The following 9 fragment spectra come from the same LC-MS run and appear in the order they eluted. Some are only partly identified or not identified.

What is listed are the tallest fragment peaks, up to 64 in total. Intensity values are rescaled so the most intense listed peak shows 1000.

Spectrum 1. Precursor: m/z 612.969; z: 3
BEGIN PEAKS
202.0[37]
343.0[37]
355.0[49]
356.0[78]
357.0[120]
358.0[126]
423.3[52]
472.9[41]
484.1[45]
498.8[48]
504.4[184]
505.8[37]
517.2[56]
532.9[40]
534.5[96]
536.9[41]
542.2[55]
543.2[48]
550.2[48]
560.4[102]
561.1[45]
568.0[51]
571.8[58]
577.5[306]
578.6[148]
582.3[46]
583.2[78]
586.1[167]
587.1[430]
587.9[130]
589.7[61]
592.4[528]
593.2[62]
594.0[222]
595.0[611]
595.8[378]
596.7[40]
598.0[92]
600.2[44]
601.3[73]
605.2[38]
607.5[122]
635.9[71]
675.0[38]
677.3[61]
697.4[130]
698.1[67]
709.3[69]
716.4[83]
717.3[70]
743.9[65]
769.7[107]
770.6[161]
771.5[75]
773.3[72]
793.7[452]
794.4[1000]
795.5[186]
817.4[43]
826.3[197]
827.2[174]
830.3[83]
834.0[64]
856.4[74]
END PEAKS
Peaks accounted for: 601.3 is y5+ | 716.4 is y6+ +D | 504.4 is y8++ +YK | 769.7 is y13++ | 826.3 is y14++ +L | 600.2 is b5+ | 358.0 is b6++ +D | 830.3 is b7+ +D | 582.3 is b5-H2O+ | 697.4 is b6-H2O+
Best candidate: (+57.02)-KLADDDDYKDVQNLK
Reliability: 0.45
Alternative assignments: K(+57.02)LADDDDYKDVQNLK 0.05
Positional isomers that this scan does not fully resolve.
Observed mass: 1835.885 Da

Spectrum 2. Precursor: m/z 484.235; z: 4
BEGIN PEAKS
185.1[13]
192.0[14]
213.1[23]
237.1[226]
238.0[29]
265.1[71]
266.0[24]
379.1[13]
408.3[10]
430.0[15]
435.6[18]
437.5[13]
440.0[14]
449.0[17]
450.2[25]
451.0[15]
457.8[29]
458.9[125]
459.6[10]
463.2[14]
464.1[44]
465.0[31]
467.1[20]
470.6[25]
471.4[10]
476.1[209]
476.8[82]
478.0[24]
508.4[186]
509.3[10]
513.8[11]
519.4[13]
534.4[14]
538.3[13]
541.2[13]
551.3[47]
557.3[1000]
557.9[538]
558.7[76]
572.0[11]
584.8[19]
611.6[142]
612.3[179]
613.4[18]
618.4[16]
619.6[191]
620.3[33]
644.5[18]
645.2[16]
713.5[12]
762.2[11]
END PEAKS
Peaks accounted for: 476.1 is y13+++ | 508.4 is y14+++ +P | 557.3 is y15+++ +F | 611.6 is y16+++ +Y | 265.1 is b2+ +TY | 237.1 is a2+
Best candidate: TYFPHFDVSH(+57.02)GSAQVKG
Reliability: 0.40
Alternative assignments: TYFPHFDVSHGSAQVK(+57.02)G 0.25; TYFPH(+57.02)FDVSHGSAQVKG 0.05
Positional isomers that this scan does not fully resolve.
Observed mass: 1932.911 Da

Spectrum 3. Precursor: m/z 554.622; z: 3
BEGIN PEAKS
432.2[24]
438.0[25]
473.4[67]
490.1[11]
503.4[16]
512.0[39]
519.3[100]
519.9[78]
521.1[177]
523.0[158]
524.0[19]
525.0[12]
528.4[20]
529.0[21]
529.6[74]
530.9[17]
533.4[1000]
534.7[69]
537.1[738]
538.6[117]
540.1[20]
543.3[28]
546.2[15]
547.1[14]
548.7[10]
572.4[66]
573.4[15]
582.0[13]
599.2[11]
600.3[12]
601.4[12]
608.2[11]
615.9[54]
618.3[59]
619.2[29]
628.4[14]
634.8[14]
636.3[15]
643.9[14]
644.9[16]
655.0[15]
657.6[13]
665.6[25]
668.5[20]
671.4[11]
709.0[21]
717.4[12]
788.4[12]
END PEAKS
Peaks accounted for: 432.2 is y3+ +EQR | 519.3 is y4+ +S | 618.3 is y5+ +V | 473.4 is b7++ | 523.0 is b8++ +V | 572.4 is b9++ +V | 615.9 is b10++ +S | 619.2 is y5+ isotope
Best candidate: (+57.02)-RWQAFQAVVSEQR
Reliability: 0.70
Observed mass: 1660.844 Da

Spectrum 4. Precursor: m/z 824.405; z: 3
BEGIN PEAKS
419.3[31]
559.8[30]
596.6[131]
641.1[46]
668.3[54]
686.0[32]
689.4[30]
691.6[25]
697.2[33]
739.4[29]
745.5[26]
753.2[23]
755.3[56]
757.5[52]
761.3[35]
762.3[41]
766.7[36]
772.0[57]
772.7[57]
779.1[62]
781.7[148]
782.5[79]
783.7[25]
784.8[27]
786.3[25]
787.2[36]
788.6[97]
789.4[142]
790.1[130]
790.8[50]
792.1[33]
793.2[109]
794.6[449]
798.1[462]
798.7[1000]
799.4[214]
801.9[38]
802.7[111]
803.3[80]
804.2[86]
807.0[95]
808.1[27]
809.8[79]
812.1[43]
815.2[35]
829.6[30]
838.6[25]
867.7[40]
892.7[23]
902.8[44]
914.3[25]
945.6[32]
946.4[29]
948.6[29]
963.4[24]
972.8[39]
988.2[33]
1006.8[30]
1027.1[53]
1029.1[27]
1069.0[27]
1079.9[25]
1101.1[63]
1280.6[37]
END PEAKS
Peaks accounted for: -
Best candidate: no reliable match
Observed mass: 2470.193 Da

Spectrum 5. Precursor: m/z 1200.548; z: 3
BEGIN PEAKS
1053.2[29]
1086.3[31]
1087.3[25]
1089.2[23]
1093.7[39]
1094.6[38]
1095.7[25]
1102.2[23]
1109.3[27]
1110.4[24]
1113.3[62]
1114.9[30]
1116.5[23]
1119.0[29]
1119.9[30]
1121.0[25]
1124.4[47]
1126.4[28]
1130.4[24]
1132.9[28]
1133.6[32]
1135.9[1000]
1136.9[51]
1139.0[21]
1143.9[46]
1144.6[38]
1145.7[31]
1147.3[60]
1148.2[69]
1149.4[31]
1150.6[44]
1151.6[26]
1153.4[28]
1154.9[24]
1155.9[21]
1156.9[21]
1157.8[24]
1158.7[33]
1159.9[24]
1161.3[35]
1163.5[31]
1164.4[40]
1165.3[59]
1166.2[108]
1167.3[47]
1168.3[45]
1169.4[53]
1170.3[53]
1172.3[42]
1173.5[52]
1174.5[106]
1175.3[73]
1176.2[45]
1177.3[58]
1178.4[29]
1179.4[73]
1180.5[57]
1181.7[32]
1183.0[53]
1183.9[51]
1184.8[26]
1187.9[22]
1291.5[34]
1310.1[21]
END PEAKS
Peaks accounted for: -
Best candidate: no peptide assigned
Observed mass: 3598.622 Da

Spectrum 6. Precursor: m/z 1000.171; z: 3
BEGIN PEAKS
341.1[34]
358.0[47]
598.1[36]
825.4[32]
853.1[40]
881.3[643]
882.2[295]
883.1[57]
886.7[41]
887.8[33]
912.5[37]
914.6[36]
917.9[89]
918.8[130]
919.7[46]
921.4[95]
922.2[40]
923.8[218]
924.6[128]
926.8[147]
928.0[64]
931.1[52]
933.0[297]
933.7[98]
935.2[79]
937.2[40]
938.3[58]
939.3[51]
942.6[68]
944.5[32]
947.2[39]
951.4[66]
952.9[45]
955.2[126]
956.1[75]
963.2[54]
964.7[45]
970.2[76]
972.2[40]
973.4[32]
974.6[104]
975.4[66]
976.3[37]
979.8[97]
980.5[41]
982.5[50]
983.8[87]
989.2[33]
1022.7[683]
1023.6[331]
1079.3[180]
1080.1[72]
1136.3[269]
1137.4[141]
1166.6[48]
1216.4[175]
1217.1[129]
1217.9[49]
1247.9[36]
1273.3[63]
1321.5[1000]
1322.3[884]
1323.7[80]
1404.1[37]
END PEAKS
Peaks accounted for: 853.1 is y14++ | 1022.7 is y17++ +PIE | 1079.3 is y18++ +I | 1136.3 is y19++ +N | 1216.4 is y20++ +C(+57.02) | 1321.5 is y22++ +PL | 881.3 is y22+++ | 923.8 is y23+++ +Q | 358.0 is b3+ +(+57.02)-GDQ | 955.2 is b8+ | 1166.6 is b20++ | 341.1 is b3-NH3+ | 825.4 is b7-NH3+ | 917.9 is y15++ or y23-H2O+++ | 956.1 is b8+ isotope
Best candidate: (+57.02)-GDQPLC(+57.02)NIPIENILAVERLEEESFR
Reliability: 0.25
Alternative assignments: GD(+57.02)QPLC(+57.02)NIPIENILAVERLEEESFR 0.10
Positional isomers that this scan does not fully resolve.
Observed mass: 2997.491 Da

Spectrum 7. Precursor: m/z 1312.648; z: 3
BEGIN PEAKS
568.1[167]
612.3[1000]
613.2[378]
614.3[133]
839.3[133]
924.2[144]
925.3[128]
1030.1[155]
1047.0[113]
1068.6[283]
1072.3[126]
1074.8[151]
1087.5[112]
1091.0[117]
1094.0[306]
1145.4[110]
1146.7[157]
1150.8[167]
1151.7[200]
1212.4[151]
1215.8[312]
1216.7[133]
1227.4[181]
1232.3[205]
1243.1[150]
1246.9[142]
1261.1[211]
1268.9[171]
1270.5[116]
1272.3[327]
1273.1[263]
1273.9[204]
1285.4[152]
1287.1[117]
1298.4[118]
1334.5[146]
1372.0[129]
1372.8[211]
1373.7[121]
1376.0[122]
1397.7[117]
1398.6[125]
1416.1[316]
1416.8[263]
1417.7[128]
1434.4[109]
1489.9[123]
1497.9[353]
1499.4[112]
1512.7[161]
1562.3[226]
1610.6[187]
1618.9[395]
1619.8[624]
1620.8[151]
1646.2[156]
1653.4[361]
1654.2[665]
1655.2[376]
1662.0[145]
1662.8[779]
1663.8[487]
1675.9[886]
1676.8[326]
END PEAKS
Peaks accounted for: 612.3 is y5+ | 839.3 is y7+ +NI | 1068.6 is y9+ +ND | 1397.7 is y12+ +ETV | 1512.7 is y13+ +D | 1094.0 is y18++ | 1151.7 is y19++ +D | 1215.8 is y20++ +E | 1372.8 is y23++ +SIL | 1416.1 is y24++ +S | 1497.9 is y25++ +Y | 1562.3 is y26++ +E | 1619.8 is y27++ +N | 1675.9 is y28++ +I | 1074.8 is b18++ | 1270.5 is b21++ +YID | 1334.5 is b22++ +E | 1662.8 is b28++ | 1087.5 is b9-H2O+ | 1261.1 is b21-H2O++ | 1150.8 is y29+++ or y10-NH3+ | 613.2 is y5+ isotope | 1398.6 is y12+ isotope
Best candidate: ENENVINEYSSILEDQ(+0.98)RLYIDETVNDNIPLNLR
Reliability: 0.80
Observed mass: 3934.922 Da

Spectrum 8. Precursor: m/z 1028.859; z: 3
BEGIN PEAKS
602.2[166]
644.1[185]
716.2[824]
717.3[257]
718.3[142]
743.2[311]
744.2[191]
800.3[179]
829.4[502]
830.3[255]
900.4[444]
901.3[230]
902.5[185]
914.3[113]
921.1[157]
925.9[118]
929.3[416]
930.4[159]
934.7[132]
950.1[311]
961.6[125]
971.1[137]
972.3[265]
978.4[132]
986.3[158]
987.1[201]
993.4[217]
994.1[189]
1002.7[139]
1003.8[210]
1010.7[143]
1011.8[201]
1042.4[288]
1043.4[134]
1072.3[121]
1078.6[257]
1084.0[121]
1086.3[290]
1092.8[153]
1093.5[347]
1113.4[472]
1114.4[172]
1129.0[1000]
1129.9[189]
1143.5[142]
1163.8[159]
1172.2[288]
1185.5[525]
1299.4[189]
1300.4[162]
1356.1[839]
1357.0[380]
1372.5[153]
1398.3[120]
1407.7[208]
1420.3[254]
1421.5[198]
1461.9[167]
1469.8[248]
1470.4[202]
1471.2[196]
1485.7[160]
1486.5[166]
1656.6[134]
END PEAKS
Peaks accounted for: 602.2 is y5+ | 716.2 is y6+ +N | 829.4 is y7+ +L | 900.4 is y8+ +A | 1086.3 is y10+ +DA | 914.3 is y17++ | 986.3 is y19++ +SG | 1078.6 is y21++ +LA | 644.1 is b6+ | 929.3 is b9+ +VGE | 1042.4 is b10+ +L | 1113.4 is b11+ +A | 1372.5 is b14+ +SGD | 1485.7 is b15+ +L | 1093.5 is b22++ | 1129.0 is b23++ +A | 1185.5 is b24++ +L | 1299.4 is b26++ +NN | 1356.1 is b27++ +L | 1420.3 is b28++ +E | 1469.8 is b29++ +V | 1084.0 is b22-H2O++ | 743.2 is b7+ or b15++ | 800.3 is b8+ or y15++ | 717.3 is y6+ isotope | 830.3 is y7+ isotope | 930.4 is b9+ isotope | 1043.4 is b10+ isotope | 1114.4 is b11+ isotope | 1486.5 is b15+ isotope
Best candidate: (+57.02)-LTLSGDVGELASGDLGLDDLDAALNNLEVK
Reliability: 0.70
Observed mass: 3083.555 Da

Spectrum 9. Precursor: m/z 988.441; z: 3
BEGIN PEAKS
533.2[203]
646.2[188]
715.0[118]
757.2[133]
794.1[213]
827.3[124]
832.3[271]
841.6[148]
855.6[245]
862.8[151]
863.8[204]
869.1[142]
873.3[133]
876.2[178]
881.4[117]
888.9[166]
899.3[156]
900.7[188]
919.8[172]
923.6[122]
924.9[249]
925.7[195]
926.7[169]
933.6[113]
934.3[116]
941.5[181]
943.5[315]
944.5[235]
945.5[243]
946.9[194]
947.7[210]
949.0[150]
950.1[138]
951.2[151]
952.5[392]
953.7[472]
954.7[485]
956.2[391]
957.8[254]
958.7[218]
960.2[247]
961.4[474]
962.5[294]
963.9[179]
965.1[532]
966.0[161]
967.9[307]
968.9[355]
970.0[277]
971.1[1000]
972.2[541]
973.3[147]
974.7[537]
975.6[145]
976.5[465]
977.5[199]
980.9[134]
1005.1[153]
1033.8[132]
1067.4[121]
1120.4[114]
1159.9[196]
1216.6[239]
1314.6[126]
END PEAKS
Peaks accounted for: 533.2 is y4+ | 832.3 is y6+ +WI
Best candidate: (+57.02)-NFEMC(+57.02)QEFEQNASAFLQWIQETR
Reliability: 0.35
Observed mass: 2962.301 Da

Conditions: Digestion enzyme: trypsin. Spectra were acquired by CID fragmentation. Fragment tolerance: 0.5 m/z.